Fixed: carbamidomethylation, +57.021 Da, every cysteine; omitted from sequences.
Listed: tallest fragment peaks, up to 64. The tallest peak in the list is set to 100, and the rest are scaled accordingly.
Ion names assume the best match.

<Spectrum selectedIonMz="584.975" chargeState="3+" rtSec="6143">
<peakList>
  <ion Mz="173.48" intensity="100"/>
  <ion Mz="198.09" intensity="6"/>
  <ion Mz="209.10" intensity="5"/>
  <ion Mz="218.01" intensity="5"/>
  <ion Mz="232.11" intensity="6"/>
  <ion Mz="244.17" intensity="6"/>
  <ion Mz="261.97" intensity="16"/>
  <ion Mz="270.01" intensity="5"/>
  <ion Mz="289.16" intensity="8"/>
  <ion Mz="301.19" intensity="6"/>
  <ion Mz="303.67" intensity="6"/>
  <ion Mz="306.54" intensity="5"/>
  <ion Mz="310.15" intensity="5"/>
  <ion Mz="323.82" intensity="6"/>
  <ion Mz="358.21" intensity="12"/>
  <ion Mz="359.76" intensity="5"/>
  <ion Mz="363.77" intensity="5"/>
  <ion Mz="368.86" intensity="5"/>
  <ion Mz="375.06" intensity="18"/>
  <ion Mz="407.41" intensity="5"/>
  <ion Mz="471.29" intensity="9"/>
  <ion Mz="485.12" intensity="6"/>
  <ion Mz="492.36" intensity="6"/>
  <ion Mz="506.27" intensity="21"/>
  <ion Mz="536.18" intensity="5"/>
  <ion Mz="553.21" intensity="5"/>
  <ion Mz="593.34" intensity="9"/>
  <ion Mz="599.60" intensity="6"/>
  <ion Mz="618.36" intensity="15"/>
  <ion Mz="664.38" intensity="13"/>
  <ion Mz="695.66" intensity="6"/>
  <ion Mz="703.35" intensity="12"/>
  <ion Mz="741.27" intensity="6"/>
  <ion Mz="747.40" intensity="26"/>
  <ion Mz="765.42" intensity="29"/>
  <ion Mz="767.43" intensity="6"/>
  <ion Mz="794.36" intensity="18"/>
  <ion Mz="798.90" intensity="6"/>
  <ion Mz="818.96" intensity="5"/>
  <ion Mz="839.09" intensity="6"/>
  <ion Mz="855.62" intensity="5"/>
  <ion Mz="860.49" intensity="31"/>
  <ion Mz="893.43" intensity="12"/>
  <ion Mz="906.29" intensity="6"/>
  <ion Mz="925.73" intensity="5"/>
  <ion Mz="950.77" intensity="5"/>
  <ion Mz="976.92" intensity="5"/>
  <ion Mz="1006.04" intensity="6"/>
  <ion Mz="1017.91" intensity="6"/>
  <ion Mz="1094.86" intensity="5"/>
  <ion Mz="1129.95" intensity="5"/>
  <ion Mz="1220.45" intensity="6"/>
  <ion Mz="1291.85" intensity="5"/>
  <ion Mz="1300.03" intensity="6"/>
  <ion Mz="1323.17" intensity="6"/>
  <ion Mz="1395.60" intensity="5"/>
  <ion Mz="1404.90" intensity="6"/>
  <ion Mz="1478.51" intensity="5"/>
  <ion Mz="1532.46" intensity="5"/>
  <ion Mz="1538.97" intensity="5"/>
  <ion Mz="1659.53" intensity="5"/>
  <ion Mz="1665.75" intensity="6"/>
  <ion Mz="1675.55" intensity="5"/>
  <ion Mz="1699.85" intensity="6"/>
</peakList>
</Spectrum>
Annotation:
m/z 244.17: y2
m/z 301.19: y3
m/z 358.21: y4
m/z 471.29: y5
m/z 618.36: y6
m/z 747.40: y7
m/z 860.49: y8
m/z 209.10: b2
m/z 310.15: b3
m/z 506.27: b5
m/z 289.16: b6++
m/z 794.36: b8
m/z 893.43: b9
Peptide call: HATPVAGCVIEFLGGPK
ID confidence: 99%
Runners-up: none close
Mods: only the fixed ones; Matched intensity: 28%; Bond coverage: 12 of 16; From protein: Inositol-1-monophosphatase (CHLRE_02g085900v5, A8I8K4); Observed mass: 1751.903 Da; Order not shown by the fragments: H1-A2, P4-V5, G7-C8, P16-K17

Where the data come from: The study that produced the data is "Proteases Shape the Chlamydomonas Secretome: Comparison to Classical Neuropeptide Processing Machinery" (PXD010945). The biological source of the sample is Chlamydomonas reinhardtii. Sample details: material: soluble secretome of mating gametes; extract: SDS-PAGE gel slice, tryptic digest. Peptides were produced with trypsin as the protease. The measurements used Orbitrap Fusion as the mass spectrometer and HCD for fragmentation.